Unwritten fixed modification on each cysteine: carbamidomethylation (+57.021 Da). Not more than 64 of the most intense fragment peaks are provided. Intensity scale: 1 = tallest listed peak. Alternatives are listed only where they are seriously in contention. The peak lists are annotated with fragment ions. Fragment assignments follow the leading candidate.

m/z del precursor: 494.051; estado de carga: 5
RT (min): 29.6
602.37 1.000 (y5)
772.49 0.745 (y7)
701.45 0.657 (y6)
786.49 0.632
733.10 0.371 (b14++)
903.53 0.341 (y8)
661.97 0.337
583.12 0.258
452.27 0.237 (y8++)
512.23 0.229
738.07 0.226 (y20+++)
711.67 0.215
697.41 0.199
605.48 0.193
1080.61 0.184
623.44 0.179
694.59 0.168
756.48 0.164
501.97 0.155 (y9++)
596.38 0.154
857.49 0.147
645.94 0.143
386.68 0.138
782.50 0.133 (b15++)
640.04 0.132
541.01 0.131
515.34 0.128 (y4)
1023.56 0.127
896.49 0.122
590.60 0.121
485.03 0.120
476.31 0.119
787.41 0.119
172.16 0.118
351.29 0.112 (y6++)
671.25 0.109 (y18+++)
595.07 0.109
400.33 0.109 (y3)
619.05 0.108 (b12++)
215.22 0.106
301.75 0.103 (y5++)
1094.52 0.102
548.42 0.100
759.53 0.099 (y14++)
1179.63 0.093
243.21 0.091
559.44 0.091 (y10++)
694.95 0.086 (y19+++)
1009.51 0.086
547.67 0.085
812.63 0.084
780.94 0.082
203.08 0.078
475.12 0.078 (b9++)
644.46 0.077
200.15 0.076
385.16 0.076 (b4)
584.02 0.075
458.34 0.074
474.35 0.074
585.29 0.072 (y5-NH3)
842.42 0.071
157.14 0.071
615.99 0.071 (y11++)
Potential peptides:
  AALEAIDHKGDDLDVMAVSDRPK (high)
Modified residues: none; Molecular formula: C104H172N30O37S; Calculated mass: 2465.2220 Da; Bonds covered: 13 of 22; Measured neutral mass: 2465.219 Da; Order not fixed by the main ion series: A1-L3, I6-K9, G10-D12, R21-K23

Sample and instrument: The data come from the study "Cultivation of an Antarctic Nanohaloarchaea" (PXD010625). Conditions of this sample: run type: fraction series; organism: Candidatus Nanohaloarchaeum antarcticus with Halorubrum lacusprofundi (enrichment co-culture); material: cells (whole cell protein extract); extract: SDS-PAGE gel slice, in-gel trypsin digest; fraction: gel slice 175-315 kDa. Enzyme: trypsin. Run on Orbitrap Fusion Lumos. Expect fragment mass errors of up to 0.5 m/z.